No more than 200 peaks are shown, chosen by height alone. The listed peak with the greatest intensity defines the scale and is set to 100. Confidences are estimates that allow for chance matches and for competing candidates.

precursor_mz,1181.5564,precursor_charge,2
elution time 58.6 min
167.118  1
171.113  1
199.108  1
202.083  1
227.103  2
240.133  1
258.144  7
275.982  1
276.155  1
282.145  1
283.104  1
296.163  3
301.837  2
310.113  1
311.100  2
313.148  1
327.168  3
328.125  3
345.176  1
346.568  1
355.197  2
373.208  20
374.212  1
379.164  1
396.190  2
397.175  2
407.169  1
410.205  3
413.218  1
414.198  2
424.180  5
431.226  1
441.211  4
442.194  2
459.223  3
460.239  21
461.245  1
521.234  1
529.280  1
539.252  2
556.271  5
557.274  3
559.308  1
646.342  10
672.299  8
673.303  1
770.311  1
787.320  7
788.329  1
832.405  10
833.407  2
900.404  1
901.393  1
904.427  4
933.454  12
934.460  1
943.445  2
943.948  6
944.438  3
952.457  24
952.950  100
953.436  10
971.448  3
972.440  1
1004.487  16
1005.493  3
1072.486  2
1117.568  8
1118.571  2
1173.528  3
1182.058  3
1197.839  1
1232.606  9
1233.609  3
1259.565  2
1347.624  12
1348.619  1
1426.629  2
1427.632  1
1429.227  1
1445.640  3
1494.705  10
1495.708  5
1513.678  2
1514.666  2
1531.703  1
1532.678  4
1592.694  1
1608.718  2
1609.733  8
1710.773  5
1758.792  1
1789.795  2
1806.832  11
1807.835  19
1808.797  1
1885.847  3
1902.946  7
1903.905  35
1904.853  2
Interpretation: SGLSNPPTNFDDIATGESVSPEK - 99%
Modified residues: none | Formula: C100H156N26O40 | Precursor error: +0.4 ppm | Explained intensity: 60% | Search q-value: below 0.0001
Peak labels: 171.113 GL internal | 199.108 PT internal | 202.083 SN internal | 227.103 PE internal | 240.133 b3-H2O | 258.144 b3 | 276.155 y2 | 296.163 PPT internal | 313.148 PTN internal | 327.168 b4-H2O | 345.176 b4 | 355.197 y3-H2O | 373.208 y3 | 374.212 y3 13C | 396.190 SNPP internal | 410.205 NPPT internal | 431.226 a5 | 441.211 b5-H2O | 442.194 b5-NH3 | 459.223 b5 | 460.239 y4 | 461.245 y4 13C | 539.252 b6-NH3 | 556.271 b6 | 557.274 PPTNF internal | 559.308 y5 | 646.342 y6 | 672.299 PPTNFD internal | 673.303 PPTNFD internal 13C | 832.405 y8 | 833.407 y8 13C | 933.454 y9 | 934.460 y9 13C | 943.445 y18-H2O^2 | 943.948 y18-NH3^2 | 952.457 y18^2 | 1004.487 y10 | 1005.493 y10 13C | 1117.568 y11 | 1118.571 y11 13C | 1232.606 y12 | 1233.609 y12 13C | 1347.624 y13 | 1348.619 y13 13C | 1494.705 y14 | 1495.708 y14 13C | 1513.678 b15-NH3 | 1608.718 y15 | 1789.795 y17-NH3 | 1806.832 y17 | 1807.835 y17 13C | 1885.847 b19-NH3 | 1903.905 y18

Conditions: The biological source of the sample is Sordaria macrospora. Enzymatic digestion was performed using trypsin.